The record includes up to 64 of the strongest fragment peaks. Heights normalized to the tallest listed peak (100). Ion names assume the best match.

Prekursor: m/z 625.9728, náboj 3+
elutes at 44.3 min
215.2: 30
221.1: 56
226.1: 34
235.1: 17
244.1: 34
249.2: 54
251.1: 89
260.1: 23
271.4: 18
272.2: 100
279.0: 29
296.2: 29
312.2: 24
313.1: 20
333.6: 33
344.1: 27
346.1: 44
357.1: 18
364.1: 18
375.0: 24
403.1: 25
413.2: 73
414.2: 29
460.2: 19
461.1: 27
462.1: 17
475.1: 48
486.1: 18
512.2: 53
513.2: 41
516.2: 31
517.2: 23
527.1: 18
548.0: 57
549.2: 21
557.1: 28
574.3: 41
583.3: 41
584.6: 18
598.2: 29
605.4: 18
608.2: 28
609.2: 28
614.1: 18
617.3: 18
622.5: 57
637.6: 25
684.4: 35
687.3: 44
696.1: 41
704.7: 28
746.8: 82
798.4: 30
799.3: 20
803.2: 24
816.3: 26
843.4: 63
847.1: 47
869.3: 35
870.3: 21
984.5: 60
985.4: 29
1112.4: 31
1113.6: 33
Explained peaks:
* 312.2 = y2
* 413.2 = y3
* 512.2 = y4
* 583.3 = y5
* 684.4 = y6
* 798.4 = y7
* 869.3 = y8
* 984.5 = y9
* 1112.4 = y10
* 557.1 = y10++
* 622.5 = y11++
* 696.1 = y12++
* 746.8 = y13++
* 803.2 = y14++
* 272.2 = b3
* 486.1 = b5
* 244.1 = a3
* 414.2 = y3 13C
* 870.3 = y8 13C
* 985.4 = y9 13C
Best match: GDVITFMQDANTAVTHR [0.99]
Calculated monoisotopic mass: 1874.8945 Da
Bond coverage: 13 of 16
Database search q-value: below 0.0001
From protein: Signal peptidase I W (sipW, P54506)
Measured neutral mass: 1874.897 Da
Order taken from the database: G1-V3, H16-R17

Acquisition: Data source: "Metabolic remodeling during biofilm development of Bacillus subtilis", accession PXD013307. The sample under study is from Bacillus subtilis subsp. subtilis NCIB 3610 = ATCC 6051 = DSM 10. Protein digestion was performed with trypsin. Peptides were fragmented with HCD. Fragment masses are of low resolution, good to about 0.5 m/z.